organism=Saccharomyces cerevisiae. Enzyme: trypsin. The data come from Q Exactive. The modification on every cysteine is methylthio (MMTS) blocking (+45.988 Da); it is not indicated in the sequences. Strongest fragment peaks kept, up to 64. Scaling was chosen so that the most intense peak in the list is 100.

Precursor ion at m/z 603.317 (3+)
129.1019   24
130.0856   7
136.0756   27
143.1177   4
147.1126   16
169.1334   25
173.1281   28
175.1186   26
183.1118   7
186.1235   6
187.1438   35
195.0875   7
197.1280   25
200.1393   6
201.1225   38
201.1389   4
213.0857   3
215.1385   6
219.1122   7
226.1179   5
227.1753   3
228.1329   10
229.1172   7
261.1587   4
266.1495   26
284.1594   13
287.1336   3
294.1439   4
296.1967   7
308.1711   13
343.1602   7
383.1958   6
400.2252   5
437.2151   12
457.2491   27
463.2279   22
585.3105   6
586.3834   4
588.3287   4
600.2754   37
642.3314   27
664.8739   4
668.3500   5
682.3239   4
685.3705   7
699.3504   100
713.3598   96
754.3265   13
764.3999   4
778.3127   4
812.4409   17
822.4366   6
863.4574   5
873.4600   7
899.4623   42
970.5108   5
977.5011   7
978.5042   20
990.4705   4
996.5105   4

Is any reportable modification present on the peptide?
None to report.

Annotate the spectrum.
immonium Y: 136.0756
int(PV-28): 169.1334
int(SL-28): 173.1281
y1: 175.1186
int(SL-18): 183.1118
b2: 195.0875
int(PV): 197.1280
int(SL): 201.1225
b4^2: 219.1122
int(PQ): 226.1179
int(LGG): 228.1329
int(PVS-18): 266.1495
int(PVS): 284.1594
b3: 308.1711
y3: 400.2252
b4: 437.2151
y4: 457.2491
y5: 585.3105
b5: 600.2754
y6: 642.3314
y7-17: 682.3239
y7: 699.3504
b6: 713.3598
y8: 812.4409
y9: 899.4623
b9-18: 978.5042
b9: 996.5105

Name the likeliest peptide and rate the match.
GHIEYLPVSLGGQGPQR
How sure: 99%

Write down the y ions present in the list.
y1, y3, y4, y5, y6, y7, y8 and y9.

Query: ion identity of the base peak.
You are looking at y7 at m/z 699.3504, which corresponds to the last 7 residues (GGQGPQR), charge 1+.